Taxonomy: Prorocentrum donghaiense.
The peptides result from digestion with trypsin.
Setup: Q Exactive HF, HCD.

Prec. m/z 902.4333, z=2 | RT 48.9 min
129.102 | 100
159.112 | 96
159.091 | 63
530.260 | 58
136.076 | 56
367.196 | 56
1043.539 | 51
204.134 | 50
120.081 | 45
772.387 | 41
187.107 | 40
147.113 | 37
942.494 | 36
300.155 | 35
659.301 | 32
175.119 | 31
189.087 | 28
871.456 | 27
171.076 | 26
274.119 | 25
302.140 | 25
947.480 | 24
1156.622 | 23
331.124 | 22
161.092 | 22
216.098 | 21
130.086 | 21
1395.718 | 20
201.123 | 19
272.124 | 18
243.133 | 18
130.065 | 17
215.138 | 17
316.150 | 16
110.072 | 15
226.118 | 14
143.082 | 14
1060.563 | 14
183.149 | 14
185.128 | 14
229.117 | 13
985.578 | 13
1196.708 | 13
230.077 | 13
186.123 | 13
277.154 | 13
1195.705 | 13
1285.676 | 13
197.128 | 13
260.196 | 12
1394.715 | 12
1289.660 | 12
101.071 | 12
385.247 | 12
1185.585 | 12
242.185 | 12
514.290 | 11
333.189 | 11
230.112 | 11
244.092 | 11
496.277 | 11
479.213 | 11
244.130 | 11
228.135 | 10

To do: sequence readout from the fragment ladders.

With m/z 902.4333 and charge 2+, the precursor has a neutral mass of 1802.852 Da.

y series read C-terminus first; origin at water plus a proton (19.018):
y1 147.113: +128.095 = K
y2 204.134: +57.021 = G
y3 367.196: +163.062 = Y
y4 530.260: +163.064 = Y
y5 659.301: +129.041 = E
y6 772.387: +113.086 = L/I
y7 871.456: +99.069 = V
y8 942.494: +71.038 = A
y9 1043.539: +101.045 = T
y10 1156.622: +113.083 = L/I
y11 1285.676: +129.054 = E
From the end of the y ladder to the whole peptide (MH+): 518.18 = a gap of unknown composition

Combined: [518.18]ELTAVLEYYGK. These steps give only the mass of each gap. I and L are not distinguished.

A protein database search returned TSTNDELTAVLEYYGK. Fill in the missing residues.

Gap 518.18 -> TSTND (518.197)
Whole peptide: calculated 1802.857 Da, measured 1802.852.

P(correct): 99%
Explained peaks:
y1 147.113
y2 204.134
y3 367.196
y4 530.260
y5 659.301
y6 772.387
y7 871.456
y8 942.494
y9 1043.539
y10 1156.622
y11 1285.676
b2 189.087
y1-H2O 129.102
y1-NH3 130.086
y2-H2O 186.123
y2-NH3 187.107
b2-H2O 171.076
b3-H2O 272.124
a2 161.092
int(TND) 331.124
imm. Y 136.076